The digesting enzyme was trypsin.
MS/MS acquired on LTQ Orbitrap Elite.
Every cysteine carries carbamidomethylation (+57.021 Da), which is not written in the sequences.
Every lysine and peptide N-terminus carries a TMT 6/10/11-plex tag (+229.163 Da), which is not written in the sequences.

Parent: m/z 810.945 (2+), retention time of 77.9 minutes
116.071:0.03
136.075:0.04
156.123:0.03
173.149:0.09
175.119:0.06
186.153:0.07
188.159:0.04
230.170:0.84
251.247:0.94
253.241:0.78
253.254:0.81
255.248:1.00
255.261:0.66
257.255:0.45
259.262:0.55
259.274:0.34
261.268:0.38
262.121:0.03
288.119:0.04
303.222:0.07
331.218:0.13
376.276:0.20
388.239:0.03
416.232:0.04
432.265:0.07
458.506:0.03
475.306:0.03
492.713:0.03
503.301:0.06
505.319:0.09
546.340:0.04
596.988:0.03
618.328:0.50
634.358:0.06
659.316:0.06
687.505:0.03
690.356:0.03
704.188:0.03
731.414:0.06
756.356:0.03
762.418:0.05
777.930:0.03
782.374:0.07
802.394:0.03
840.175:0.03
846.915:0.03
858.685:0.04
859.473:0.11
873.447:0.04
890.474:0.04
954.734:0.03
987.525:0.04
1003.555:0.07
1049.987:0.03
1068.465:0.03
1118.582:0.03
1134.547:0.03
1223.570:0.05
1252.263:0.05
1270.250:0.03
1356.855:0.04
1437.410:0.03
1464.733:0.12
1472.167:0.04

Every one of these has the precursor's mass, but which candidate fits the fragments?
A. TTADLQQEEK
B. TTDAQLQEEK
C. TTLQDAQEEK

(A)
b and y ion matches: 14 for A, 10 for B and 8 for C.

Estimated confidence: 0.99
Peak identities: y1 = 376.276; y2 = 505.319; y3 = 634.358; y4 = 762.418; y5 = 890.474; y6 = 1003.555; y7 = 1118.582; b1 = 331.218; b2 = 432.265; b3 = 503.301; b4 = 618.328; b5 = 731.414; b6 = 859.473; b7 = 987.525; y5-NH3 = 873.447; a1 = 303.222; a3 = 475.306; whole tag = 230.170